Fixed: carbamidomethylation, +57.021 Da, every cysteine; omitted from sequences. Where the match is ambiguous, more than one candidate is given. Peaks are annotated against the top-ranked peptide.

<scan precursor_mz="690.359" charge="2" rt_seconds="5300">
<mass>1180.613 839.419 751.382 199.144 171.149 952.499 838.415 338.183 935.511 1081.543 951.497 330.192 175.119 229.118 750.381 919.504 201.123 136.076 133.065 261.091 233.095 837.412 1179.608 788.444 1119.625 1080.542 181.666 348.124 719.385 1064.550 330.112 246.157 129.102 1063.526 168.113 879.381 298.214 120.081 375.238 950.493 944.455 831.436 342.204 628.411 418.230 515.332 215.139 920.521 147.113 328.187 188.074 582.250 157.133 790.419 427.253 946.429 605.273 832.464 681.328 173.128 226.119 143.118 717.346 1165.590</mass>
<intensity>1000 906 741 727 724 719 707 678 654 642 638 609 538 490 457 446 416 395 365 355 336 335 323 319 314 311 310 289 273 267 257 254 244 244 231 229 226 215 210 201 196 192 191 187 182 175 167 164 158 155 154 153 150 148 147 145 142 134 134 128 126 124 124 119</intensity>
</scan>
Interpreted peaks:
y1+ 147.113
y4+ 418.230
y7+ 719.385
y8+ 832.464
y9+ 919.504
y11+ 1119.625
b2+ 261.091
b3+ 348.124
y1-H2O+ 129.102
b3-H2O+ 330.112
a2+ 233.095
Suggested sequence: MESISLTSLAAEK (highly likely)
Chemical formula: C58H102N14O22S | Monoisotopic mass: 1378.7014 Da | Share of listed intensity explained: 14% | Residues the ladder does not order: M1-E2, T7-L9, A10-E12
Another precursor seems to contribute: SGATEFCIVAAVR, 2+, precursor 690.85. Ions: y1+ 175.119, y5+ 515.332, y6+ 628.411, y7+ 788.444, y8+ 935.511, y9+ 1064.550

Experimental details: Origin (species): Mycobacterium tuberculosis H37Rv. Proteolytic enzyme: trypsin. Run on Orbitrap Eclipse.